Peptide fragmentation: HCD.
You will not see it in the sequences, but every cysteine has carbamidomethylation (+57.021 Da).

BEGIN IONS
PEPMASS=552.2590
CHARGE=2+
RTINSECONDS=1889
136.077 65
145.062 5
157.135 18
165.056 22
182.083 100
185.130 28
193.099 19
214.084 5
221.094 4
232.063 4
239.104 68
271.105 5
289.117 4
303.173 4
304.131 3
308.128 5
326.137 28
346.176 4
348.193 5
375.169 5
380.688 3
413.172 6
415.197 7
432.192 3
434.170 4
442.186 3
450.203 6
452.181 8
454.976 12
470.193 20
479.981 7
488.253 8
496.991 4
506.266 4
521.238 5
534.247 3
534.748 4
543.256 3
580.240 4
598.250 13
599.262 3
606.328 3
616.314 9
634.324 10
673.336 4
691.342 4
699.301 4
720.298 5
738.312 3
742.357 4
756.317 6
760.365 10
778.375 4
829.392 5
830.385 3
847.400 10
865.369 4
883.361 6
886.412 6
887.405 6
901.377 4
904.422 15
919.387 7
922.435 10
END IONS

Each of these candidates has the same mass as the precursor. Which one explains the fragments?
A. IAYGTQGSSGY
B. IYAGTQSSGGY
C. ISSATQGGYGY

A, sequence IAYGTQGSSGY. In terms of matched b and y ions, the counts are 16 for A, 10 for B and 3 for C.

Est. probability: 99%
Labelled peaks: 136.08 imm. Y, 145.06 internal-GS, 157.14 a2, 182.08 y1, 185.13 b2, 221.09 y2-H2O, 239.10 y2, 289.12 internal-GSSG, 308.13 y3-H2O, 326.14 y3, 348.19 b3, 413.17 y4, 450.20 internal-YGTQ, 452.18 y5-H2O, 470.19 y5, 488.25 b5-H2O, 506.27 b5, 543.26 p-H2O^2, 580.24 y6-H2O, 598.25 y6, 606.33 a6, 616.31 b6-H2O, 634.32 b6, 673.34 b7-H2O, 691.34 b7, 699.30 y7, 738.31 y8-H2O, 756.32 y8, 760.37 b8-H2O, 778.38 b8, 847.40 b9-H2O, 901.38 y9-H2O, 904.42 b10-H2O, 919.39 y9, 922.44 b10